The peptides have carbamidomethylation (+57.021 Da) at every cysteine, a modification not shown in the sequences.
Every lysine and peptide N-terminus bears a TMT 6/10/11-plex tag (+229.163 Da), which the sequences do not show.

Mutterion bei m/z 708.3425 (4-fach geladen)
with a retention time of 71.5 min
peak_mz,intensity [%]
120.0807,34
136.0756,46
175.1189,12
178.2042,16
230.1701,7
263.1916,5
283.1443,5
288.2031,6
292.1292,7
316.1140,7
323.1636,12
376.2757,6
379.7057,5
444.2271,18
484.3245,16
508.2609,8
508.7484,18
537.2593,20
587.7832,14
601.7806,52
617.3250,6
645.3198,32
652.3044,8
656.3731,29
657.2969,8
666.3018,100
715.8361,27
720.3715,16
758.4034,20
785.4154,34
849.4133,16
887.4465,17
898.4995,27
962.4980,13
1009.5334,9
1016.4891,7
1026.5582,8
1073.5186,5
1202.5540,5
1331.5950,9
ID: DYHIEEGEEVFYQLEGDM(ox)ILR (near certain)
Mods: oxidation on M18
Calculated monoisotopic mass: 2829.3370 Da
Error: +1.4 ppm
Backbone bonds with an ion: 14 of 20
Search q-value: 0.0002
From protein: 3-hydroxyanthranilate 3,4-dioxygenase (Haao, Q78JT3)
Position in protein: 45-65
Species: Mus musculus
Observed mass: 2829.341 Da
Order not fixed by the main ion series: D1-Y2, F11-Q13, G16-I19
Peak annotations: [(120.0807, "imm. F"), (136.0756, "imm. Y"), (175.1189, "y1"), (230.1701, "whole tag"), (288.2031, "y2"), (292.1292, "internal YQ"), (316.1140, "internal EEG"), (323.1636, "b3^2+"), (379.7057, "b4^2+"), (444.2271, "b5^2+"), (484.3245, "y4-64"), (508.2609, "b2"), (508.7484, "b6^2+"), (537.2593, "b7^2+"), (601.7806, "b8^2+"), (617.3250, "a3"), (645.3198, "b3"), (656.3731, "y6-64"), (657.2969, "b9-18^2+"), (666.3018, "b9^2+"), (715.8361, "b10^2+"), (720.3715, "y6"), (758.4034, "b4"), (785.4154, "y7-64"), (849.4133, "y7"), (887.4465, "b5"), (898.4995, "y8-64"), (962.4980, "y8"), (1016.4891, "b6"), (1026.5582, "y9-64"), (1073.5186, "b7"), (1202.5540, "b8"), (1331.5950, "b9")]

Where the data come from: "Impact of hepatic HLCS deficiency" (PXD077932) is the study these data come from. The specimen is from Mus musculus. Experimental condition: run type: fraction series; material: liver; genotype: Hlcs floxed; time: 24 h fasted; tmt mix: eGFP-injected control and iCre-injected Hlcs liver knockout; fraction: 24. Proteins were digested with trypsin. Peptides were fragmented with HCD and the spectra were recorded on Orbitrap Fusion Lumos.